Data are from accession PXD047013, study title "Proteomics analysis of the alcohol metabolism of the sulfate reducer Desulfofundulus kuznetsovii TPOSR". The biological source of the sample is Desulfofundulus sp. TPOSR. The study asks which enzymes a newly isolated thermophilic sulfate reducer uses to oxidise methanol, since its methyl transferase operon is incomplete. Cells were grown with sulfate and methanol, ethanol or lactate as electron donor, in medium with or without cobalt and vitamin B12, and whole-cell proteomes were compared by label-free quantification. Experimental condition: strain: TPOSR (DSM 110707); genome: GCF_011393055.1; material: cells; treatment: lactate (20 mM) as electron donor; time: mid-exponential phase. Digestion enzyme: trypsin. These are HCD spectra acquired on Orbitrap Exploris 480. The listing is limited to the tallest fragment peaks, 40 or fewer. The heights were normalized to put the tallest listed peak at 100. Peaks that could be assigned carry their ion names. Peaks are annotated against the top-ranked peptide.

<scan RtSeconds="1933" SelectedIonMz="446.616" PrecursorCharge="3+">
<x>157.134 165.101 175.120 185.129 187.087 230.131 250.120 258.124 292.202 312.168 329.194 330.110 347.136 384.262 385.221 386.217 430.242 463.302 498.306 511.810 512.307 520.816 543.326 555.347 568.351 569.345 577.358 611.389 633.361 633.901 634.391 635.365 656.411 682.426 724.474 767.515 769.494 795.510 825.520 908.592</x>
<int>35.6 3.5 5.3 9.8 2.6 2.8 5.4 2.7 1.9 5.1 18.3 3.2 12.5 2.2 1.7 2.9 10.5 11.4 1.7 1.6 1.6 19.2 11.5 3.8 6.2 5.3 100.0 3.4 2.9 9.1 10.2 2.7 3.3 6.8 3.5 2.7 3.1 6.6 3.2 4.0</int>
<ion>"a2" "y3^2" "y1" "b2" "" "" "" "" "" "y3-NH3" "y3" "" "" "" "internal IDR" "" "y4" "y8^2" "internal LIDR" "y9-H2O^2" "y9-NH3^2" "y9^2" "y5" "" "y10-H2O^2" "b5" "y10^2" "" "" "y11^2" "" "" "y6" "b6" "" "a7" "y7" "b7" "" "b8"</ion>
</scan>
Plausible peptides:
#1 ALIDRLLLTPGR [0.99]
PTMs: none
Chemical formula: C60H108N18O16
Calculated mass: 1336.8191 Da
Neutral mass: 1336.826 Da
Order taken from the database: P10-G11